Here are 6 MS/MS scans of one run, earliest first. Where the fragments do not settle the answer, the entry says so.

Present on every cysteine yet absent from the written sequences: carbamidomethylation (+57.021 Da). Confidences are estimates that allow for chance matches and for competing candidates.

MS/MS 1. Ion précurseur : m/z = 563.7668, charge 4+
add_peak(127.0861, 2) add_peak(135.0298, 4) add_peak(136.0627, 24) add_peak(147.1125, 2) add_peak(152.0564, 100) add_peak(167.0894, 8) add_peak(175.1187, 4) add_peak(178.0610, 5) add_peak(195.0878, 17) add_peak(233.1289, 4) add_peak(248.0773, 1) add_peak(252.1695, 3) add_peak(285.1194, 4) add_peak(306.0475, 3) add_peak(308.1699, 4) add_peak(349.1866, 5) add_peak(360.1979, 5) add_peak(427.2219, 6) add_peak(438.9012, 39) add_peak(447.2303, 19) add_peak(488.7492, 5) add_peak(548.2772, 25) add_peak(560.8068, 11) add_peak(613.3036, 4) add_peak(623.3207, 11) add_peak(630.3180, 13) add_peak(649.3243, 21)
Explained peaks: 175.1187 -> y1 +R | 360.1979 -> y3 +AN | 447.2303 -> y4 +S | 548.2772 -> y5 +T | 649.3243 -> y6 +T | 195.0878 -> b2 +GH | 308.1699 -> b3 +L | 488.7492 -> b9^2 | 623.3207 -> b12-H3PO4^2
Candidates:
  GHLSRPEAQSLS(ph)PYTTSANR [fair, 70%]
  GHLSRPEAQS(ph)LSPYTTSANR [speculative, 15%]

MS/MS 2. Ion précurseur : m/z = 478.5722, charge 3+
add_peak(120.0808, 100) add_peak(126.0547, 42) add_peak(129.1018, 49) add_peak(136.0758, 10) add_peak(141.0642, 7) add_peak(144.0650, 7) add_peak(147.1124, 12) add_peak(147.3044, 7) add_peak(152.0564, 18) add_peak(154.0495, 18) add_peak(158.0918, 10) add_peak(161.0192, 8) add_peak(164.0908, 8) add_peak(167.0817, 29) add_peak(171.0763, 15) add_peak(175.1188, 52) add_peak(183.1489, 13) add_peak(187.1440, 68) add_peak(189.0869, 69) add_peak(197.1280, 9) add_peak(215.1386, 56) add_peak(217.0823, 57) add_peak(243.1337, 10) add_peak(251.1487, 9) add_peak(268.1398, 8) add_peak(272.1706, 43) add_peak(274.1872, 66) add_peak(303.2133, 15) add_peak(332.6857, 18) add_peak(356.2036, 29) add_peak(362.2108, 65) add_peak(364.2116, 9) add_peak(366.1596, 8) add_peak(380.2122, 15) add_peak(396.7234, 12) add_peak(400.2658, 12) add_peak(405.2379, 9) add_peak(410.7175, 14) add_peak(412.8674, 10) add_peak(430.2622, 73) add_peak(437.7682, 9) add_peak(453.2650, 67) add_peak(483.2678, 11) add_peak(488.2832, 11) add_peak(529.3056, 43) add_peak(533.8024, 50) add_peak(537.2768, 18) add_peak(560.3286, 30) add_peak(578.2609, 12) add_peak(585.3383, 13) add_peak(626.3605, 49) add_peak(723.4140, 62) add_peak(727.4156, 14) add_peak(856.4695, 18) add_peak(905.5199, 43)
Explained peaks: 175.1188 -> y1 +R | 303.2133 -> y2 +K | 529.3056 -> y4 +PE | 626.3605 -> y5 +P | 723.4140 -> y6 +P | 362.2108 -> y6^2 | 217.0823 -> b2 +SE | 158.0918 -> y1-NH3 | 396.7234 -> y7-H3PO4^2 | 905.5199 -> y8-H3PO4 | 453.2650 -> y8-H3PO4^2 | 560.3286 -> y10-H3PO4^2 | 189.0869 -> a2
Candidates:
  SETILS(ph)PPPEKR [firm, 99%]

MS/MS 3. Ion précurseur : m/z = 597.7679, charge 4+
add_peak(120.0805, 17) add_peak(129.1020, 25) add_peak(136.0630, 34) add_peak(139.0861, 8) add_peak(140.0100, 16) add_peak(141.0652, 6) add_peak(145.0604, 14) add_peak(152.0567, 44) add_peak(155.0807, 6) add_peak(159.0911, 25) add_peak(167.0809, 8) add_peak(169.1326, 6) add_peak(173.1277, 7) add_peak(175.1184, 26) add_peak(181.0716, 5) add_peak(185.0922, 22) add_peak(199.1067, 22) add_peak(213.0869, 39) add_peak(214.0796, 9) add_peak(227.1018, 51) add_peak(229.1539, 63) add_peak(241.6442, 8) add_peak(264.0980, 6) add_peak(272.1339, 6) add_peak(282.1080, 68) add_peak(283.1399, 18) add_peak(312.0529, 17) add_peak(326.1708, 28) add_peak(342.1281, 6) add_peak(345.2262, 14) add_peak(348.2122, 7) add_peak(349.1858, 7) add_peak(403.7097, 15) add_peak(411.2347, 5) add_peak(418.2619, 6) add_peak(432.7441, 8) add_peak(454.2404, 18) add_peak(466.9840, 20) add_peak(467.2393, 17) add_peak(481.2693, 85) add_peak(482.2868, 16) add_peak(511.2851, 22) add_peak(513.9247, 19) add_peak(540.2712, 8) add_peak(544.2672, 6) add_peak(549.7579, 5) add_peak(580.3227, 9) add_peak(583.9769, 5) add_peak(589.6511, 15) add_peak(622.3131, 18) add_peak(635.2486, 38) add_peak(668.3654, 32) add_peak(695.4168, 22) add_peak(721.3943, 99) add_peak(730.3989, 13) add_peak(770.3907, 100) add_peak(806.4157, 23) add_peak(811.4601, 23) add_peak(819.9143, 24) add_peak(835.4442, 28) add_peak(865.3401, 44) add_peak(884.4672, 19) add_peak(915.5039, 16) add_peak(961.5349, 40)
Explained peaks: 175.1184 -> y1 +R | 345.2262 -> y3 +AV | 482.2868 -> y4 +H | 241.6442 -> y4^2 | 668.3654 -> y5 +W | 432.7441 -> y7^2 +PV | 961.5349 -> y8 +P | 481.2693 -> y8^2 | 770.3907 -> y13^2 | 513.9247 -> y13^3 | 819.9143 -> y14^2 +V | 622.3131 -> y16^3 +PE | 145.0604 -> b2 +SG | 326.1708 -> y5-NH3^2 | 721.3943 -> y13-H3PO4^2 | 835.4442 -> y15-H3PO4^2 | 214.0796 -> b3-H3PO4 | 167.0809 -> PS-H2O internal | 185.0922 -> PS internal | 199.1067 -> PE-CO internal | 213.0869 -> PD internal | 227.1018 -> PE internal | 342.1281 -> DPE internal | 159.0911 -> immonium W
Candidates:
  SGS(ph)PDPEVPSRAS(ph)PPVWHAVR [good, 85%]
  SGS(ph)PDPEVPS(ph)RASPPVWHAVR [speculative, 15%]

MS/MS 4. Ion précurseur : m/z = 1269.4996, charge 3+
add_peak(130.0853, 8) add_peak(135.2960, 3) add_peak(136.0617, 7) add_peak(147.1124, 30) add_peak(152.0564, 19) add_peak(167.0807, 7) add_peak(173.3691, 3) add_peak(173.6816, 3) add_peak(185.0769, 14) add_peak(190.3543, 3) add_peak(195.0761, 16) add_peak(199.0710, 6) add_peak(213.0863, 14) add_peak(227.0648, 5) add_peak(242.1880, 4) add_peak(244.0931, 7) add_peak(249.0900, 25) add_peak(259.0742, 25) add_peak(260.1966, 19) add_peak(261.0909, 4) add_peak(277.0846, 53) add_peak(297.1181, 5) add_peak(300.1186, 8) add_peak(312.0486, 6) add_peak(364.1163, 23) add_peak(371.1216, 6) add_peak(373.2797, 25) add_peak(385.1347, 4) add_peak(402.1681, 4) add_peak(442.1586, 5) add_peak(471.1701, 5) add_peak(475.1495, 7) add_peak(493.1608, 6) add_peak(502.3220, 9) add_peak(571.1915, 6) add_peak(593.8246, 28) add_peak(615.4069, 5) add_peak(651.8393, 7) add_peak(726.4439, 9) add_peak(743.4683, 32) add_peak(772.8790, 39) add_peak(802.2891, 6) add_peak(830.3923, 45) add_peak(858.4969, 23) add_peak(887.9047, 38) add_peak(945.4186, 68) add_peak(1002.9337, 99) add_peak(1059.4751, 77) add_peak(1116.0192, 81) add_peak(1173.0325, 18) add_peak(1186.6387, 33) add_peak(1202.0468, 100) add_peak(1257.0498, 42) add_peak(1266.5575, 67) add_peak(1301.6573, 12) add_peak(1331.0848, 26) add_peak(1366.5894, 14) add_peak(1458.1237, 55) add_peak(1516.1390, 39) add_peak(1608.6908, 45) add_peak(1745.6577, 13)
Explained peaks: 147.1124 -> y1 +K | 260.1966 -> y2 +I | 373.2797 -> y3 +L | 502.3220 -> y4 +E | 615.4069 -> y5 +L | 743.4683 -> y6 +Q | 858.4969 -> y7 +D | 1186.6387 -> y10 +RGD | 593.8246 -> y10^2 | 1301.6573 -> y11 +D | 772.8790 -> y13^2 +NE | 830.3923 -> y14^2 +D | 887.9047 -> y15^2 +D | 945.4186 -> y16^2 +D | 1002.9337 -> y17^2 +D | 1059.4751 -> y18^2 +L | 1116.0192 -> y19^2 +L | 1202.0468 -> y21^2 +GD | 1266.5575 -> y22^2 +E | 1331.0848 -> y23^2 +E | 1366.5894 -> y24^2 +A | 277.0846 -> b2 +M(ox)E | 364.1163 -> b3 +S | 493.1608 -> b4 +E | 130.0853 -> y1-NH3 | 242.1880 -> y2-H2O | 726.4439 -> y6-NH3 | 1516.1390 -> y27-H3PO4^2 | 1608.6908 -> y30-H3PO4^2 | 213.0863 -> b2-CH4SO | 259.0742 -> b2-H2O | 300.1186 -> b3-CH4SO | 475.1495 -> b4-H2O | 249.0900 -> a2 | 244.0931 -> NE internal
Candidates:
  M(ox)ESEGGADDS(ph)AEEGDLLDDDDNEDRGDDQLELIK [firm, 98%]

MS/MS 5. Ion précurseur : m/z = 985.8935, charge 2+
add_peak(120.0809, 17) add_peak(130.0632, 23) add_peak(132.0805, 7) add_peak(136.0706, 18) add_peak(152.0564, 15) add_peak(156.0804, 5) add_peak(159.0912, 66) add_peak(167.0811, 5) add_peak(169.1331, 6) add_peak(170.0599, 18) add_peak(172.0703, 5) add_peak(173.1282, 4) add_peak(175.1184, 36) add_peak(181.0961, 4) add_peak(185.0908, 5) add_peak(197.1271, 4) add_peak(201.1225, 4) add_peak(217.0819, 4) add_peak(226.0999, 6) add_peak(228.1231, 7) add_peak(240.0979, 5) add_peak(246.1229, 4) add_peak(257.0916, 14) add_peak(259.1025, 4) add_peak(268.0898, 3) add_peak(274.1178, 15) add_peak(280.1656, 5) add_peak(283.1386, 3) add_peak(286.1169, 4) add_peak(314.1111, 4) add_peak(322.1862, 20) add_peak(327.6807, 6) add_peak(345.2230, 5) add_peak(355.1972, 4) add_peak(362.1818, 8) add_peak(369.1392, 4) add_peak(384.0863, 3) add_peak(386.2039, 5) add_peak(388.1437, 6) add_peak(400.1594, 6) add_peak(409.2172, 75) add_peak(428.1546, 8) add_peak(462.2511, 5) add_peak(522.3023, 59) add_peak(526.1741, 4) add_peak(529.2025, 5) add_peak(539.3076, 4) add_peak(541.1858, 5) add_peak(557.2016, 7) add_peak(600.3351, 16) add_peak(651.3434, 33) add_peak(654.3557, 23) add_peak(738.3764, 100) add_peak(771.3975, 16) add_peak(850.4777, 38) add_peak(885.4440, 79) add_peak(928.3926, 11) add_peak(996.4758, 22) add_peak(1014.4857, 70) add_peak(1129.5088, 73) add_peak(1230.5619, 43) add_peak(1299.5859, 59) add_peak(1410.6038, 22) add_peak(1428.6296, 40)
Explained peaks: 175.1184 -> y1 +R | 322.1862 -> y2 +F | 409.2172 -> y3 +S | 522.3023 -> y4 +L | 651.3434 -> y5 +E | 738.3764 -> y6 +S | 885.4440 -> y7 +F | 1014.4857 -> y8 +E | 1129.5088 -> y9 +D | 1230.5619 -> y10 +T | 274.1178 -> b2 +WS | 996.4758 -> y8-H2O | 1299.5859 -> y11-H3PO4 | 1428.6296 -> y12-H3PO4 | 428.1546 -> b4-NH3 | 557.2016 -> b5-NH3 | 246.1229 -> a2 | 172.0703 -> GN internal | 173.1282 -> LS-CO internal | 201.1225 -> LS internal | 217.0819 -> TD internal | 259.1025 -> SGN internal | 388.1437 -> SGNE internal | 120.0809 -> immonium F | 159.0912 -> immonium W
Candidates:
  WSGNES(ph)TDEFSELSFR [firm, 99%]

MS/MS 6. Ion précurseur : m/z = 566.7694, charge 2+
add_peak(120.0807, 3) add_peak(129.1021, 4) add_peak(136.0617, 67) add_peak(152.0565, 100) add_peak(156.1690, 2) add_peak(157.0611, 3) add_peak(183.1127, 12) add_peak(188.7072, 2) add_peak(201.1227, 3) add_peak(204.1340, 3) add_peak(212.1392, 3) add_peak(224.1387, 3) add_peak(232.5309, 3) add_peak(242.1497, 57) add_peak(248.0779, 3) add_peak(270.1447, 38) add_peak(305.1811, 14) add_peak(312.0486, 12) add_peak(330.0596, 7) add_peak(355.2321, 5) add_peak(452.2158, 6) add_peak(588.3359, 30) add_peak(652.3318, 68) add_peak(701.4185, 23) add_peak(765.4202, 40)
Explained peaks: 204.1340 -> y2 +GK | 305.1811 -> y3 +T | 452.2158 -> y4 +M(ox) | 652.3318 -> y6 +SL | 765.4202 -> y7 +L | 129.1021 -> y1-H2O | 588.3359 -> y6-CH4SO | 701.4185 -> y7-CH4SO | 157.0611 -> b2-H3PO4 | 270.1447 -> b3-H3PO4
Candidates:
  SS(ph)LLSLM(ox)TGK [fair, 65%]
  S(ph)SLLSLM(ox)TGK [speculative, 30%]

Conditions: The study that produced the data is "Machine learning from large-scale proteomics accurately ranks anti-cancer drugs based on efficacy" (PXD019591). Organism: Homo sapiens. Sample details: material: cancer cell line. Protein cleavage by trypsin. Source instrument: Q Exactive Plus.